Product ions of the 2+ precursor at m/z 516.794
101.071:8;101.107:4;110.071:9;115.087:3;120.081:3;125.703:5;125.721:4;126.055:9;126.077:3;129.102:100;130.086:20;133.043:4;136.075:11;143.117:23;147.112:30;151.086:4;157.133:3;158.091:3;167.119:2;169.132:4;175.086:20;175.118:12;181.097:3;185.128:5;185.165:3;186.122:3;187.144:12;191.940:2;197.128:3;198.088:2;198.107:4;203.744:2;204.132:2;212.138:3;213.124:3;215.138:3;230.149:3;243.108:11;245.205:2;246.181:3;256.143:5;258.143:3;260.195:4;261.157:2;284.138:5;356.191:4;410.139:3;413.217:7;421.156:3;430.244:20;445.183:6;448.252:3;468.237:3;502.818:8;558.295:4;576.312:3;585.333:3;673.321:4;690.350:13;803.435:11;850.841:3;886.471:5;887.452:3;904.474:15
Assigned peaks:
147.112 → y1+
246.181 → y2+
448.252 → y3+
576.312 → y4+
690.350 → y5+
803.435 → y6+
904.474 → y7+
230.149 → b2+
585.333 → b5+
886.471 → b7+
129.102 → y1-H2O+
130.086 → y1-NH3+
430.244 → y3-H2O+
673.321 → y5-NH3+
887.452 → y7-NH3+
212.138 → b2-H2O+
213.124 → b2-NH3+
101.107 → a1+
356.191 → INQ internal
445.183 → NQW[Oxidation] internal
101.071 → imm. Q
Top candidate: KTINQW[Oxidation]VK
Estimated confidence: strong
Lower-ranked matches: none
Mods: oxidation on W6; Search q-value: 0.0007; Source protein: Leukocyte elastase inhibitor (SERPINB1, P30740); Residues: 130-137; Measured neutral mass: 1031.573 Da; Residues whose order the peaks leave open: none

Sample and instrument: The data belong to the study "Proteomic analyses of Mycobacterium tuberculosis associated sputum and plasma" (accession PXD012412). Species listed for the study: Mycobacterium tuberculosis and Homo sapiens. Sample conditions: extract: FASP tryptic digest. The digest was prepared with trypsin. Recorded with HCD fragmentation (instrument: Q Exactive).